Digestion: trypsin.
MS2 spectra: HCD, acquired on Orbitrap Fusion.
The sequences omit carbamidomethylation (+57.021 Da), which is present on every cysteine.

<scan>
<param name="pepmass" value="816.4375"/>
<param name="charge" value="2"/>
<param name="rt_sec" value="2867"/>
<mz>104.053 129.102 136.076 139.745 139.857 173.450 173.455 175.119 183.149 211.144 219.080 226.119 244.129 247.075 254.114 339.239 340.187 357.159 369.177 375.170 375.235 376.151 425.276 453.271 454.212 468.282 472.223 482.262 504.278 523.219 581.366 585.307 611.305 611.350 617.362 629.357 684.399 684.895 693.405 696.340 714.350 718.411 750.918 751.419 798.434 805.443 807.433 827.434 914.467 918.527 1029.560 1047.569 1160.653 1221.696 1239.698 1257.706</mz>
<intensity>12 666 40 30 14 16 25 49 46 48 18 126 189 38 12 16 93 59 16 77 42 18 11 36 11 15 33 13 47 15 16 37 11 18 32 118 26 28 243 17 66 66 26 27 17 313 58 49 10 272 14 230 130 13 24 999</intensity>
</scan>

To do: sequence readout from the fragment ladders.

Since the precursor at m/z 816.4375 has charge 2+, its neutral mass is 1630.860 Da.

y series, C-terminal end first, starting from the mass of water plus a proton (19.018):
y1 175.119: +156.101 = R
y3 375.235: +200.116 = a gap consistent with L/I + S, or T + V
y4 504.278: +129.043 = E
y5 617.362: +113.084 = L/I
y6 718.411: +101.049 = T
y7 805.443: +87.032 = S
y8 918.527: +113.084 = L/I
y9 1047.569: +129.042 = E
y10 1160.653: +113.084 = L/I
y11 1257.706: +97.053 = P
Last y -> MH+ (whole peptide): 374.16 = unidentified residues

The b ladder begins at 1.007 (a proton) and is read from the N-terminus:
b2 247.075: +246.068 = a gap consistent with D + M
b3 375.170: +128.095 = K
b4 472.223: +97.053 = P
b5 585.307: +113.084 = L/I
b6 714.350: +129.043 = E
b7 827.434: +113.084 = L/I
b8 914.467: +87.033 = S

These singly charged ions give only part of the sequence: {246.068}KPLELSTLE{200.116}R. Read L as L or I.

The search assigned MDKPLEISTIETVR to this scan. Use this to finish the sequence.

MD weighs 246.067, for the gap of 246.068.
TV weighs 200.116, for the gap of 200.116.
The peptide's calculated mass is 1630.860 Da.

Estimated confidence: 99%
Identified fragments: 104.053 -> immonium M, 175.119 -> y1, 183.149 -> int. PL-28, 211.144 -> int. PL, 219.080 -> a2, 244.129 -> int. DK, 247.075 -> b2, 339.239 -> int. KPL, 340.187 -> int. PLE, 357.159 -> b3-18, 375.170 -> b3, 375.235 -> y3, 453.271 -> int. PLEI, 454.212 -> b4-18, 468.282 -> int. KPLE, 472.223 -> b4, 504.278 -> y4, 585.307 -> b5, 617.362 -> y5, 629.357 -> y11^2, 684.399 -> y12-18^2, 684.895 -> y12-17^2, 693.405 -> y12^2, 696.340 -> b6-18, 714.350 -> b6, 718.411 -> y6, 750.918 -> y13^2, 751.419 -> y13^2 iso1, 805.443 -> y7, 807.433 -> parent-18^2, 827.434 -> b7, 914.467 -> b8, 918.527 -> y8, 1029.560 -> y9-18, 1047.569 -> y9, 1160.653 -> y10, 1239.698 -> y11-18, 1257.706 -> y11